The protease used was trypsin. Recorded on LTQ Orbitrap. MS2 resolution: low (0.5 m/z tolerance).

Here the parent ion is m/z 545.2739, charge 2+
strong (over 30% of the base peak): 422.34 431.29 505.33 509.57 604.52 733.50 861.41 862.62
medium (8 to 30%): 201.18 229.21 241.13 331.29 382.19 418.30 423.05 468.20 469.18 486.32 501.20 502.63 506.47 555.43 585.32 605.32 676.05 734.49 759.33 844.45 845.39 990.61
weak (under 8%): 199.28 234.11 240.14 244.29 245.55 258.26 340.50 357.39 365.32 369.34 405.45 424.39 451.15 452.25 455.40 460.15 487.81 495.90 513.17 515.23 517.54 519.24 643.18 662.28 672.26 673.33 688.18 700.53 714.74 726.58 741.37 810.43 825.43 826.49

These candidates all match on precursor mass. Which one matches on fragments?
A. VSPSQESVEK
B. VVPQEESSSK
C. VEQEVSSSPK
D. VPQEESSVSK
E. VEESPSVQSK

C, VEQEVSSSPK. Matched b and y ions: 3 for A, 5 for B, 16 for C, 3 for D and 6 for E.

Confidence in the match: 0.90
Matched peaks:
201.18 a2
229.21 b2
244.29 y2
331.29 y3
357.39 b3
418.30 y4
422.34 y8-H2O++
431.29 y8++
468.20 b4-H2O
486.32 b4
495.90 y9++
505.33 y5
506.47 y5 iso1
585.32 b5
604.52 y6
605.32 y6 iso1
672.26 b6
733.50 y7
734.49 y7 iso1
741.37 b7-H2O
759.33 b7
844.45 y8-NH3
845.39 y8-NH3 iso1
861.41 y8
990.61 y9